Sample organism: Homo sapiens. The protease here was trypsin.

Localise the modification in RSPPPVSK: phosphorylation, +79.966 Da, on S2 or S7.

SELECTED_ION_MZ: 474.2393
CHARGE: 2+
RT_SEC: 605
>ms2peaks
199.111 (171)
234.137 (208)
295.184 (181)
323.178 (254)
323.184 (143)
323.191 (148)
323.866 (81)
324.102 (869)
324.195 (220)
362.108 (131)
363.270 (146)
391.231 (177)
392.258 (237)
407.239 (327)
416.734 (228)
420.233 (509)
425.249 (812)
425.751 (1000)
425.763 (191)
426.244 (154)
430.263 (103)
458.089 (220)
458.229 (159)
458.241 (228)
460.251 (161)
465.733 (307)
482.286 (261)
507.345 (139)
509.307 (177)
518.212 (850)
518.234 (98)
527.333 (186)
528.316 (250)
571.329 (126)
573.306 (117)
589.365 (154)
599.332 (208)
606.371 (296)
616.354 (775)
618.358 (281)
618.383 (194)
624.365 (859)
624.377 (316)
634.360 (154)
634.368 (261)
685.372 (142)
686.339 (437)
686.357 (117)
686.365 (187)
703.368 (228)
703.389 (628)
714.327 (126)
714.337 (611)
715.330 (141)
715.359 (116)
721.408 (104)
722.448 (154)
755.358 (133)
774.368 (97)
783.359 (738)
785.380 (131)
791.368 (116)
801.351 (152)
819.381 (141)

The modified site is S2, giving RS[+79.9663]PPPVSK. The fragment evidence, b2 at 324.102, b4 at 518.212 and b6 at 714.337, agrees with S2 but not with S7.

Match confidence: 99%
Explained peaks: 324.102 = b2, 518.212 = b4, 425.249 = precursor-98^2, 616.354 = b6-98, 783.359 = b7-18, 703.389 = b7-98, 714.337 = b6, 420.233 = b4-98, 686.339 = a6, 624.377 = y6, 465.733 = precursor-17^2, 606.371 = y6-18, 391.231 = PPPV internal, 509.307 = y5-18, 801.351 = b7, 323.184 = b3-98, 362.108 = S[+79.9663]PP internal, 791.368 = y7, 430.263 = y4